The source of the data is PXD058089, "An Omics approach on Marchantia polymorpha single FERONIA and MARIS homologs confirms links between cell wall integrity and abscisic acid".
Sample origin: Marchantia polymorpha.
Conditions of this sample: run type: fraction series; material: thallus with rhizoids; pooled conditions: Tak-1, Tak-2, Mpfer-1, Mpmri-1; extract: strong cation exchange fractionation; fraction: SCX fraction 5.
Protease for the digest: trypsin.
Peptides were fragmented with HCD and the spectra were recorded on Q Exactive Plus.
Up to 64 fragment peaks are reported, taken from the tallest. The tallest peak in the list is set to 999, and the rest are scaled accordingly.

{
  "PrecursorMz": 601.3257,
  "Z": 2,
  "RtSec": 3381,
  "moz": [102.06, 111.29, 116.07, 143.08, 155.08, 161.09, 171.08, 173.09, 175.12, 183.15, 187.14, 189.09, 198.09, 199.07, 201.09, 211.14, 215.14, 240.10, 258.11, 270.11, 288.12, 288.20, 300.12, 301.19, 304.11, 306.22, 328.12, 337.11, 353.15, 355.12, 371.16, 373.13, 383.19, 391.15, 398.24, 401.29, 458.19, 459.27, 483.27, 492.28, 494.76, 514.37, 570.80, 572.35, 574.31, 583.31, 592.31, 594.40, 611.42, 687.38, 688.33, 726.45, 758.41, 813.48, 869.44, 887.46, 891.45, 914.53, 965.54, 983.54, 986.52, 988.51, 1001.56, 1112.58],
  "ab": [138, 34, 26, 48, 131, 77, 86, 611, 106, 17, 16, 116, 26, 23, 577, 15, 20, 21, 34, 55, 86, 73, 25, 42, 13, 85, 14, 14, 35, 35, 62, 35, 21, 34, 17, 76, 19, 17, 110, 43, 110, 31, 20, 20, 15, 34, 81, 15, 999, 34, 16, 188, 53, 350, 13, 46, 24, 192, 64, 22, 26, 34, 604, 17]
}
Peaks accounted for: 175.12 (y1 +R) | 288.20 (y2 +L) | 401.29 (y3 +L) | 514.37 (y4 +I) | 611.42 (y5 +P) | 306.22 (y5(2+)) | 726.45 (y6 +D) | 813.48 (y7 +S) | 914.53 (y8 +T) | 1001.56 (y9 +S) | 201.09 (b2 +AE) | 288.12 (b3 +S) | 594.40 (y5-NH3) | 398.24 (y7-H2O(2+)) | 983.54 (y9-H2O) | 492.28 (y9-H2O(2+)) | 270.11 (b3-H2O) | 371.16 (b4-H2O) | 458.19 (b5-H2O) | 173.09 (a2) | 161.09 (ST-CO internal) | 171.08 (ST-H2O internal) | 183.15 (PI-CO internal) | 189.09 (ST internal) | 211.14 (PI internal) | 300.12 (SDP internal) | 304.11 (TSD internal) | 391.15 (STSD internal) | 102.06 (imm E)
Leading candidate: AESTSDPILLR (very strong, 99%)
Modifications: none | Formula: C51H88N14O19 | Monoisotopic mass: 1200.6350 Da | Precursor mass error: +1.5 ppm | Share of listed intensity explained: 78% | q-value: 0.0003 | Protein's organism: Marchantia polymorpha | Measured neutral mass: 1200.637 Da | Residues the ladder does not order: A1-E2